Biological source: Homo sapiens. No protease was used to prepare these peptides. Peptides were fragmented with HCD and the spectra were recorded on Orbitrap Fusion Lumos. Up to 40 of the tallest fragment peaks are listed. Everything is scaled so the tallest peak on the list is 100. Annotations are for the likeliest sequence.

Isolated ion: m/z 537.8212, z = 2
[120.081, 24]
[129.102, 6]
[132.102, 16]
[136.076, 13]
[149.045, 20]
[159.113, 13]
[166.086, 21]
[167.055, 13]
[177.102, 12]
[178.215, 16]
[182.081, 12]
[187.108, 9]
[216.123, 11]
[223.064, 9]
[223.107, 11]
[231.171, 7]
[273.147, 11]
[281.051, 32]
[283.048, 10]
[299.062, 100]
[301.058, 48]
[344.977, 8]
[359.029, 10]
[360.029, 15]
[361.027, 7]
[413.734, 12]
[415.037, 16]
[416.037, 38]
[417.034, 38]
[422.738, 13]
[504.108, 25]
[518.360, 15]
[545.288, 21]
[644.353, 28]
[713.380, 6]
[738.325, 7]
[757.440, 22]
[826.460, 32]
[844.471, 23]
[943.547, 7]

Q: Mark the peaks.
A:
132.102  y1+ +L
231.171  y2+ +V
545.288  b4+
273.147  b4++
644.353  b5+ +V
757.440  b6+ +I
844.471  b7+ +S
422.738  b7++
943.547  b8+ +V
826.460  b7-H2O+
413.734  b7-H2O++

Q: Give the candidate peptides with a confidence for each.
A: RQIM[Oxidation]VISVL (confidence 99%)

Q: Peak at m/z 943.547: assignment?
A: Peak at m/z 943.547, assigned b8+: the first 8 residues (RQIMVISV), charge 1+.